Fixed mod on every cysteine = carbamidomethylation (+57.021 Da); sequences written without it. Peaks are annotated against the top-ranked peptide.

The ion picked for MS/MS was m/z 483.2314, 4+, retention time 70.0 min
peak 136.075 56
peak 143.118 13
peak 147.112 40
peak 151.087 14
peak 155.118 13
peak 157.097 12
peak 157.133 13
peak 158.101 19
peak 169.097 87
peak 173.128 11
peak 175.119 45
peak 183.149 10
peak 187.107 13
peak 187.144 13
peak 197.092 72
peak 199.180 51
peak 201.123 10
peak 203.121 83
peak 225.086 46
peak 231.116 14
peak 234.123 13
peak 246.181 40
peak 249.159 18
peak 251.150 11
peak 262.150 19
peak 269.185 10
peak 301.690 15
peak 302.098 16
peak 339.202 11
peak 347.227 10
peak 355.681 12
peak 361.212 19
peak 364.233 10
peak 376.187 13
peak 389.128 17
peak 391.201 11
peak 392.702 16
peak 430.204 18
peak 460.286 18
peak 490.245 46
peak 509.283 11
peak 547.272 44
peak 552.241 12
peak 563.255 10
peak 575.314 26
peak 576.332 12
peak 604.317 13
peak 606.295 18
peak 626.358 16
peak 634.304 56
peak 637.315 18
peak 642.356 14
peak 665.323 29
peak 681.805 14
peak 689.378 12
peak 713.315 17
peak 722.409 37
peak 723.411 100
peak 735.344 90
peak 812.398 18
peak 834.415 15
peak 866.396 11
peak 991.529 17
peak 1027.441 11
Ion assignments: y1 +R = 175.119, y8 = 1027.441, y11 2+ +PTH = 681.805, b2-NH3 = 197.092, imm. Y = 136.075
Peptide candidates:
* VNGLPSPTHSAHCSFYR: 60%
* something unlisted: 40%
Precursor neutral mass: 1928.896 Da

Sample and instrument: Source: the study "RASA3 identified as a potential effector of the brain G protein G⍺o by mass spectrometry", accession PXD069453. Organism(s): Mus musculus. Proteolysis: trypsin. Data acquired on Q Exactive Plus.